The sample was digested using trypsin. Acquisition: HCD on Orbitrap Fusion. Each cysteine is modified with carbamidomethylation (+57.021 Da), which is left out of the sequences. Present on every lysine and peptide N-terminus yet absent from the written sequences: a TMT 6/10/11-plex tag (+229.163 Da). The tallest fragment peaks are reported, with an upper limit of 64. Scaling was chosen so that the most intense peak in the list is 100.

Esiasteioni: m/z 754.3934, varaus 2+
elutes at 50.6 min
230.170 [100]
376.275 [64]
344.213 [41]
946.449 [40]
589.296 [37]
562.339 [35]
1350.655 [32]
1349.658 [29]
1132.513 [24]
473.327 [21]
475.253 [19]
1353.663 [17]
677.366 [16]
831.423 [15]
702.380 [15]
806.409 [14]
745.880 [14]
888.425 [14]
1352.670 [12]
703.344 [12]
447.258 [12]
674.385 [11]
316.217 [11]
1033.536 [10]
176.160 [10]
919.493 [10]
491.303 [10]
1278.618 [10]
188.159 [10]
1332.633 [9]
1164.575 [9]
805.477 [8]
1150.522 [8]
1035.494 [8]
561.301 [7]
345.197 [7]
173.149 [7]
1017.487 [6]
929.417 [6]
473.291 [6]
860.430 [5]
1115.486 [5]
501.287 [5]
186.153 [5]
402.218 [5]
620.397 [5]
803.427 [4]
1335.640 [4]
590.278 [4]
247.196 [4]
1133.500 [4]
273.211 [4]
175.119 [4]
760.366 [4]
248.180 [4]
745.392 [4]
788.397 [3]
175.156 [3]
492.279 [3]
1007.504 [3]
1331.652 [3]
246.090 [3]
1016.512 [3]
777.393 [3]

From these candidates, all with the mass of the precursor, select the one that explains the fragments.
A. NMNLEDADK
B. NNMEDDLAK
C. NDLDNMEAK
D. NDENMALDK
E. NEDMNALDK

The peptide is NMNLEDADK (A).

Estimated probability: 0.99
Peak identities:
230.170 tag ion
246.090 int. MN
316.217 a_1
344.213 b_1
376.275 y_1
447.258 a_2
473.291 y_2-H2O
475.253 b_2
491.303 y_2
561.301 a_3
562.339 y_3
589.296 b_3
674.385 a_4
677.366 y_4
702.380 b_4
745.392 precursor-H2O 2+
745.880 precursor-NH3 2+
788.397 y_5-H2O
803.427 a_5
806.409 y_5
831.423 b_5
919.493 y_6
929.417 b_6-NH3
946.449 b_6
1016.512 y_7-NH3
1017.487 b_7
1033.536 y_7
1115.486 b_8-NH3
1132.513 b_8
1164.575 y_8